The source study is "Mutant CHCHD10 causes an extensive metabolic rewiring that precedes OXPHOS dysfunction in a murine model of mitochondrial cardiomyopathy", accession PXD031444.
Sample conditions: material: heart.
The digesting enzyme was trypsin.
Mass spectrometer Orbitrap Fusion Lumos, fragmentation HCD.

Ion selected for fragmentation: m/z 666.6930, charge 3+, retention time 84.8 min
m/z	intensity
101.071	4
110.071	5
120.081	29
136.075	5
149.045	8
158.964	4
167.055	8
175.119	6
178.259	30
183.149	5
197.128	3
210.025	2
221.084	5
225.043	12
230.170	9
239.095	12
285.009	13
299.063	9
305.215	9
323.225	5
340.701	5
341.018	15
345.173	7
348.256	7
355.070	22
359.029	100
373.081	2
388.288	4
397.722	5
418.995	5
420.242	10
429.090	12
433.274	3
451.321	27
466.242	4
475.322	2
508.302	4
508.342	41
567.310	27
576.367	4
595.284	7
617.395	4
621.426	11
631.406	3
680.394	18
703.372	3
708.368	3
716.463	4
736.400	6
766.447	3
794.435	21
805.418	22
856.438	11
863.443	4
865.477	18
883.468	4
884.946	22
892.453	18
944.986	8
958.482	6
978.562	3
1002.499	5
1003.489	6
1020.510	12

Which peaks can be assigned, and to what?
120.08  F immonium
567.31  b2+
805.42  y6+
794.44  b4+
892.45  y7+
865.48  b5+
680.39  b3+
1020.51  y8+
420.24  b1+
305.22  cleaved tag
595.28  y4+
1003.49  y8-NH3+
175.12  y1+
136.08  Y immonium
1002.50  y8-H2O+
466.24  y3+
101.07  Q immonium
978.56  b6+
708.37  y5+
766.45  a4+

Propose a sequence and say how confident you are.
[+304.2071]-DFLNALQSPIEYQR, 99%
Likely also present: [+304.2071]-GITC[+57.0215]FLVDRDTEGFQIGK[+304.2071] (4+), giving y1+ 451.32, b2+ 475.32, y2+ 508.34, b3+ 576.37, y3+ 621.43, b4+ 736.40, b5+ 883.47